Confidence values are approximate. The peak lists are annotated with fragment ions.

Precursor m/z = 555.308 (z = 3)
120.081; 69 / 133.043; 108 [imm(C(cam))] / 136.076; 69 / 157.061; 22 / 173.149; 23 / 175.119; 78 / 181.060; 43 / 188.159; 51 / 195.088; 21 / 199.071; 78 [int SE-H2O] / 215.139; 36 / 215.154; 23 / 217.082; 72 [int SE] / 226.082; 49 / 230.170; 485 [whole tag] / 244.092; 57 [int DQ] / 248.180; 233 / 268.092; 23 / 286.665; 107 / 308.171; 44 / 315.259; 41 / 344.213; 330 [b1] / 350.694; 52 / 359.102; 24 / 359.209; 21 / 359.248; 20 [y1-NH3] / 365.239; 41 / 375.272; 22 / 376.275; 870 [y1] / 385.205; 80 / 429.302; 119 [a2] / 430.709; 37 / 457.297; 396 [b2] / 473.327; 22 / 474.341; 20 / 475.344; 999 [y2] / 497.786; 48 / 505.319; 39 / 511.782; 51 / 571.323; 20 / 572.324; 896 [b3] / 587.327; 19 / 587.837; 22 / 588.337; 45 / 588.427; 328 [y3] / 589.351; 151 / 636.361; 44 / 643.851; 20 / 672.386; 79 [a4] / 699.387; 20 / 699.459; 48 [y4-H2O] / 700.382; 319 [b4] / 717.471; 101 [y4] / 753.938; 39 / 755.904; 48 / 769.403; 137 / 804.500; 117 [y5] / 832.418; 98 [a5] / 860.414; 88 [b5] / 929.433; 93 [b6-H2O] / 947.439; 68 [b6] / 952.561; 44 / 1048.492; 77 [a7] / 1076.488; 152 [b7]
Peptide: (tmt)-NIDQC(cam)SEIVK(tmt)
Match confidence: very strong
Other possibilities: none close
Modified residues: a TMT 6/10/11-plex tag on the N-terminus, carbamidomethylation on C5 and a TMT 6/10/11-plex tag on K10
Bonds covered: 9 of 9
Protein's organism: Homo sapiens
Order not shown by the fragments: none

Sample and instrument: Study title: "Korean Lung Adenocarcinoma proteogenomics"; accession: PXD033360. In terms of species, the sample is from Homo sapiens. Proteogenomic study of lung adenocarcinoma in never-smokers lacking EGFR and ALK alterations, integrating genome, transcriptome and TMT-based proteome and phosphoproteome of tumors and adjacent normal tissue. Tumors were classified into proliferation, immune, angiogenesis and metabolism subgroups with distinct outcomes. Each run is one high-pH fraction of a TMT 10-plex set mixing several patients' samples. Conditions of this sample: material: lung tissue; clinical group: never-smoker lung adenocarcinoma without EGFR or ALK alteration; extract: tryptic peptides, high-pH reversed-phase fraction, global proteome; fraction: 7. Digestion protease: trypsin. For these measurements the instrument was Q Exactive and fragmentation was done by HCD.